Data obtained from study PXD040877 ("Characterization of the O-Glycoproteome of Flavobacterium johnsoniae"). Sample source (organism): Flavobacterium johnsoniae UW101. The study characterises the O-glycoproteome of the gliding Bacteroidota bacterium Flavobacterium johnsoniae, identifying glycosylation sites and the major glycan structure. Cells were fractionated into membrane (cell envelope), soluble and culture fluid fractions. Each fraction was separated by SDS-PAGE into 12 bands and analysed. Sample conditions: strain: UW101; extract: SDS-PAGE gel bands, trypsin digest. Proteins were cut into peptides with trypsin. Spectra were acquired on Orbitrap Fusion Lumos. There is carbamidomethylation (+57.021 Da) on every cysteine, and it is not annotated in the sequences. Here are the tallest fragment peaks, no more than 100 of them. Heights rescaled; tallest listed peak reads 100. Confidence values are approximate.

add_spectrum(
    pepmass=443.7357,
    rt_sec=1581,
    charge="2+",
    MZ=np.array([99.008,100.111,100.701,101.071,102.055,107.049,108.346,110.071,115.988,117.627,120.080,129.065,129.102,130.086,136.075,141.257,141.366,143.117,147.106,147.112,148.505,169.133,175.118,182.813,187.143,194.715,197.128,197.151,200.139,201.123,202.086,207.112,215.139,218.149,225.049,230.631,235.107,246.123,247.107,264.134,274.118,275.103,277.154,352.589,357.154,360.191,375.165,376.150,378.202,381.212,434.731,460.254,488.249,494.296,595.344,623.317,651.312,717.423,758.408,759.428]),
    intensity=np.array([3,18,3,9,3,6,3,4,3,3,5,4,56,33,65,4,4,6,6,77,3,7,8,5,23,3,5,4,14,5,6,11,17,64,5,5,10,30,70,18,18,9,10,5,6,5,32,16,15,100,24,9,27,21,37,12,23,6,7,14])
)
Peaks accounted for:
m/z 147.11: y1
m/z 218.15: y2
m/z 381.21: y3
m/z 494.30: y4
m/z 595.34: y5
m/z 758.41: y6
m/z 129.10: y1-H2O
m/z 130.09: y1-NH3
m/z 200.14: y2-H2O
m/z 201.12: y2-NH3
m/z 274.12: b2-H2O
m/z 275.10: b2-NH3
m/z 375.17: b3-H2O
m/z 376.15: b3-NH3
m/z 488.25: b4-H2O
m/z 651.31: b5-H2O
m/z 101.07: a1
m/z 264.13: a2
m/z 434.73: precursor-H2O^2
m/z 187.14: TI-CO internal
m/z 197.13: TI-H2O internal
m/z 207.11: YA-CO internal
m/z 215.14: TI internal
m/z 235.11: YA internal
m/z 277.15: IY internal
m/z 360.19: YTI-H2O internal
m/z 378.20: YTI internal
m/z 136.08: imm(Y)
Suggested sequence: QYTIYAK
Assignment confidence: very strong, 99%
Modifications: none
Molecular formula: C42H63N9O12
Monoisotopic mass: 885.4596 Da
Error: -3.1 ppm
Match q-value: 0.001
Taxon: Flavobacterium johnsoniae
Residues the ladder does not order: none